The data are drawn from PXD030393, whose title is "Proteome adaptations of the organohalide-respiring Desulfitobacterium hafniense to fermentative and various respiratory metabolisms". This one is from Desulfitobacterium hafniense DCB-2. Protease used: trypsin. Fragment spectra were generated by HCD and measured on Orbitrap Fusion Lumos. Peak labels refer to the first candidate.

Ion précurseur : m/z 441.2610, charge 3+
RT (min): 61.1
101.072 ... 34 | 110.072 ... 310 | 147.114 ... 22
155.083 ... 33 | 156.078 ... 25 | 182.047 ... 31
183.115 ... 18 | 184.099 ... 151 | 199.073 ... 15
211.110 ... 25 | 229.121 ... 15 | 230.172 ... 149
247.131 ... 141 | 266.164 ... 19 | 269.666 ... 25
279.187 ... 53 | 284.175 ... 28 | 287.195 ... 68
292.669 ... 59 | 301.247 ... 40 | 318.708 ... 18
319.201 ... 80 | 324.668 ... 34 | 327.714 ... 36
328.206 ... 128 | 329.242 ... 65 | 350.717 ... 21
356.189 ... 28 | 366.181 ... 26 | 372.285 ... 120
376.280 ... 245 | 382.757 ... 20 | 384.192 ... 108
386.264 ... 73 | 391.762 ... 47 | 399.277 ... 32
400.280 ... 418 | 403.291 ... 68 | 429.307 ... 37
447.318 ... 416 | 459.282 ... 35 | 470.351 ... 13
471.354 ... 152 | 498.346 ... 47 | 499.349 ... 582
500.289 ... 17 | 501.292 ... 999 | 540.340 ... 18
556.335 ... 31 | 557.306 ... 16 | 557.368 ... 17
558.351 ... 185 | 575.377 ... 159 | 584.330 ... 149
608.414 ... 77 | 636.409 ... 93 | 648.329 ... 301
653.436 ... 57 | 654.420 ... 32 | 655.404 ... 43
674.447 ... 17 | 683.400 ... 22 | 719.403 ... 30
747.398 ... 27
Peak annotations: 101.072: immonium Q | 230.172: intact tag | 301.247: a1 | 329.242: b1 | 376.280: y1 | 386.264: b2 | 429.307: y2-H2O | 447.318: y2 | 501.292: b3 | 557.368: y3-H2O | 558.351: y3-NH3 | 575.377: y3 | 584.330: b4-CH4SO | 648.329: b4 | 674.447: y4 | 683.400: b5-CH4SO | 719.403: a5 | 747.398: b5
Sequence: [TMT6plex]-VGDM[Oxidation]VQAK[TMT6plex] (confident, 99%)
Mods: a TMT 6/10/11-plex tag on the N-terminus, oxidation on M4 and a TMT 6/10/11-plex tag on K8
Chemical formula: C51[13C]8H102N12[15N]2O17S
Share of listed intensity explained: 46%
Bonds covered: 7 of 7
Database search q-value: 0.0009
Organism: Desulfitobacterium hafniense
Observed mass: 1320.761 Da
Order not shown by the fragments: none